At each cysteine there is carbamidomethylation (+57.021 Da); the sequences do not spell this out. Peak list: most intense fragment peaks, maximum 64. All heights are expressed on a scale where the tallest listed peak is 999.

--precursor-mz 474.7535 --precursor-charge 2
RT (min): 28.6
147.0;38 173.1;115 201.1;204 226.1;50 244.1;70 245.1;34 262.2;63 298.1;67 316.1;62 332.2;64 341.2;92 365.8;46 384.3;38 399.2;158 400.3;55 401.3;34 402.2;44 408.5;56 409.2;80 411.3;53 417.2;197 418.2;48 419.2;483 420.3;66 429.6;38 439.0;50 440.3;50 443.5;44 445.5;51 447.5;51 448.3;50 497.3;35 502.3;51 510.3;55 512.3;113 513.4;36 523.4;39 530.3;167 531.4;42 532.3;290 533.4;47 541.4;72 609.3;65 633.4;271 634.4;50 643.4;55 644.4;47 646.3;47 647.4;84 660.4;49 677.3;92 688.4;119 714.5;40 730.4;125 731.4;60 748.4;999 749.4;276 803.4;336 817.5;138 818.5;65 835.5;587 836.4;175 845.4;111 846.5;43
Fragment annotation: y3+ at 332.2; y4+ at 419.2; y5+ at 532.3; y6+ at 633.4; y7+ at 748.4; y8+ at 835.5; b2+ at 201.1; b3+ at 316.1; b4+ at 417.2; b5+ at 530.3; b7+ at 688.4; y2-NH3+ at 244.1; y4-NH3+ at 402.2; y7-H2O+ at 730.4; y8-H2O+ at 817.5; y8-H2O++ at 409.2; b3-H2O+ at 298.1; b4-H2O+ at 399.2; b5-H2O+ at 512.3; a2+ at 173.1; a5+ at 502.3; a7+ at 660.4; b4-H2O+ 13C at 400.3; y4+ 13C at 420.3; b5-H2O+ 13C at 513.4; b5+ 13C at 531.4; y5+ 13C at 533.4; y6+ 13C at 634.4; y7+ 13C at 749.4; y8+ 13C at 836.4
Top candidate: ISDTISANK
Estimated probability: 0.99
Theoretical neutral mass: 947.4924 Da; Error: +0.1 ppm; Matched intensity: 71%; Cleavages seen: 7 of 8; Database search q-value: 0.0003; Order taken from the database: N8-K9

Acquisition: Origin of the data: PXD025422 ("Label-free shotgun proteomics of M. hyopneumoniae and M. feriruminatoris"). Species in the dataset: Mesomycoplasma hyopneumoniae 232 and Mycoplasma feriruminatoris. The sample: strain: 232; material: cells; medium: Hayflick medium without glucose with 0.5% sodium pyruvate; time: 48 h growth. Proteolytic enzyme: trypsin. Acquisition details: instrument LTQ Orbitrap Velos, fragmentation CID. Fragment tolerance: 0.5 m/z.